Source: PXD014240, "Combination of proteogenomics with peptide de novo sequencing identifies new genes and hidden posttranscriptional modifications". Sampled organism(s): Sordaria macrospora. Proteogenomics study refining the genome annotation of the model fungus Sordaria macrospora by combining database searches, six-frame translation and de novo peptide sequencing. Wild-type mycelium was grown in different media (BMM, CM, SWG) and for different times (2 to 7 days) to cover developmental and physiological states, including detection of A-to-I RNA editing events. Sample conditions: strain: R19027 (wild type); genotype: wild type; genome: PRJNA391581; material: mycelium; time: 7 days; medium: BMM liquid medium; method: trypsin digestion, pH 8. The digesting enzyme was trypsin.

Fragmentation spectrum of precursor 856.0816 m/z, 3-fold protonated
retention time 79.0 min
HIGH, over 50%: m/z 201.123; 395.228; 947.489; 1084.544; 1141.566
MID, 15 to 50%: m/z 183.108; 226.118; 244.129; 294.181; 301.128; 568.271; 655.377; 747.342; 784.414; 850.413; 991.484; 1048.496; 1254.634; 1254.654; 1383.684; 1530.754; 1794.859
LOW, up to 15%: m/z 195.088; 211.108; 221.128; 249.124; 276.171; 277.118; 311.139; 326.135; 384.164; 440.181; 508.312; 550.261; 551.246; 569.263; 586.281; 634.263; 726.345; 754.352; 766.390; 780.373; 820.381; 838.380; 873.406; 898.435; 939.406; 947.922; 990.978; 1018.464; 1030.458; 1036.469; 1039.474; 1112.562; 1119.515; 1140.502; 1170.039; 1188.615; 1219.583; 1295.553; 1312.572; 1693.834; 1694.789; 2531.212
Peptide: EVDKNWTYFELGHYEFITFK (almost certain, 99%)
Mods: none; Formula: C124H168N26O34; Calculated monoisotopic mass: 2565.2216 Da; Precursor mass error: +0.5 ppm; Intensity explained: 72%; Bonds covered: 14 of 19; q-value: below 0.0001; Protein match: AMP-dependent synthetase/ligase domain-containing protein (SMACR_01764, A0A8S9A0U6); Protein positions: 108-127; Species: Sordaria macrospora; Residues the ladder does not order: E1-N5, F19-K20
Interpreted peaks:
ion	m/z
GH internal	195.088
a2	201.123
b2-H2O	211.108
TF-CO internal	221.128
DK internal	244.129
TF internal	249.124
y2-H2O	276.171
FE internal	277.118
y2	294.181
NW internal	301.128
YF internal	311.139
b3-H2O	326.135
y3	395.228
YFE internal	440.181
y4	508.312
b5-H2O	568.271
b5-NH3	569.263
b5	586.281
y5	655.377
b6-H2O	754.352
y6	784.414
precursor-NH3+++	850.413
b7	873.406
y7	947.489
b15-NH3++	947.922
y15++	990.978
b8-H2O	1018.464
b8	1036.469
y16-NH3++	1039.474
y8	1084.544
y9	1141.566
y10	1254.654
b10-NH3	1295.553
b10	1312.572
y11	1383.684
y12	1530.754
y13	1693.834
y14	1794.859